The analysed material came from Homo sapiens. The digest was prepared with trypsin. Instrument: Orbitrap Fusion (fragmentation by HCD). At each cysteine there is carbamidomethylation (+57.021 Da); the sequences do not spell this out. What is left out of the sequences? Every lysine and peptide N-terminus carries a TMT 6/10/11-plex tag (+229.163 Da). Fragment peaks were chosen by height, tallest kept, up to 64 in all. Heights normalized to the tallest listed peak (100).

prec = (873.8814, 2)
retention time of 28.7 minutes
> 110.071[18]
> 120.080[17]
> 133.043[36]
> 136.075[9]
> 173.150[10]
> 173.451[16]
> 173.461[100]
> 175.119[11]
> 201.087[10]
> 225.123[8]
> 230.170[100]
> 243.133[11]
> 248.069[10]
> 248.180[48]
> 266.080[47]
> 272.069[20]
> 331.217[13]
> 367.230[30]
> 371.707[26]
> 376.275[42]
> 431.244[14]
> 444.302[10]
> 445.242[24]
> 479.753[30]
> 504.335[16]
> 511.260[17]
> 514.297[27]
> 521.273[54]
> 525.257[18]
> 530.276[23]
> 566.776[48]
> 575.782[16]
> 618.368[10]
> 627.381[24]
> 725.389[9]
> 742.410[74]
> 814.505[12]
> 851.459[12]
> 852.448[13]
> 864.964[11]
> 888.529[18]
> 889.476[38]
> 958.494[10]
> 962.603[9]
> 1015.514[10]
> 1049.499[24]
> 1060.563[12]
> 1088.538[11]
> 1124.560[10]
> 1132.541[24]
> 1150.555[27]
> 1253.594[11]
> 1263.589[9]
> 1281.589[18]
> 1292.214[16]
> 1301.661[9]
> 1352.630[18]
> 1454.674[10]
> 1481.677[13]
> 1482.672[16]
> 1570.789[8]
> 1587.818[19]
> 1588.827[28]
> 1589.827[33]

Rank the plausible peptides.
HFIDFCTMAECS [0.99]

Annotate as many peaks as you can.
tag ion 230.17 | b4 742.41 | b7-H2O++ 566.78 | y2 266.08 | b5 889.48 | Imm-C(cam) 133.04 | b1 367.23 | b2 514.30 | b7 1150.56 | b6 1049.50 | b7-H2O 1132.54 | b3 627.38 | b9 1352.63 | Imm-H 110.07 | b8 1281.59 | b6++ 525.26 | Imm-F 120.08 | b7++ 575.78 | b10 M+1 1482.67 | b10 1481.68 | a8 1253.59 | y2-H2O 248.07 | b8-H2O 1263.59